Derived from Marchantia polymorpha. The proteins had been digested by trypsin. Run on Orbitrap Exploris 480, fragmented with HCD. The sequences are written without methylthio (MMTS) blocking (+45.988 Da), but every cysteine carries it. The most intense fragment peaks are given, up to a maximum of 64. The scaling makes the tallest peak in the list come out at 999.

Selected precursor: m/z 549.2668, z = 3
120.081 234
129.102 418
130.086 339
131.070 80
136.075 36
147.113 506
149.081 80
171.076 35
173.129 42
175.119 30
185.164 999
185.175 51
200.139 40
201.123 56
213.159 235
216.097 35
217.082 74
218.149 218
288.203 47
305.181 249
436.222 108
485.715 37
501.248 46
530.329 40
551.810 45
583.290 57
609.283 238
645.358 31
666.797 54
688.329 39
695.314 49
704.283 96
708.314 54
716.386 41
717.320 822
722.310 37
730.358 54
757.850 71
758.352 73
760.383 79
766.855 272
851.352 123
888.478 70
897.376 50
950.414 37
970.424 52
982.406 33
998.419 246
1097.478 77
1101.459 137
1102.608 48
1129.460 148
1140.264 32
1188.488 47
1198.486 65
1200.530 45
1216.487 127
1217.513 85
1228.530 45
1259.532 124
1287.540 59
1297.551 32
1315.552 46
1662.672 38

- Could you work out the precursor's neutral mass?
  It comes to 1644.779 Da, via (m/z − 1.00728) × 3.

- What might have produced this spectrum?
  #1 IVTDTDRDFFMSAK: secure

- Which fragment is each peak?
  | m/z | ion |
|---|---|
| 120.081 | imm. F |
| 129.102 | y1-18 |
| 130.086 | y1-17 |
| 147.113 | y1 |
| 185.164 | a2 |
| 200.139 | y2-18 |
| 201.123 | y2-17 |
| 213.159 | b2 |
| 217.082 | int(TD) |
| 218.149 | y2 |
| 305.181 | y3 |
| 436.222 | y4 |
| 501.248 | y8^2 |
| 583.290 | y5 |
| 609.283 | y10^2 |
| 666.797 | y11^2 |
| 708.314 | y12-18^2 |
| 717.320 | y12^2 |
| 730.358 | y6 |
| 757.850 | y13-18^2 |
| 758.352 | y13-18^2 isotope |
| 766.855 | y13^2 |
| 1200.530 | y10-17 |
| 1315.552 | y11-17 |

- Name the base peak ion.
  The ion a2 gives the peak at m/z 185.164; it corresponds to the first 2 residues (IV), charge 1+, minus CO.

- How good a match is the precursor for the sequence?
  The calculated m/z comes out at 549.2679, for an error of -1.9 ppm.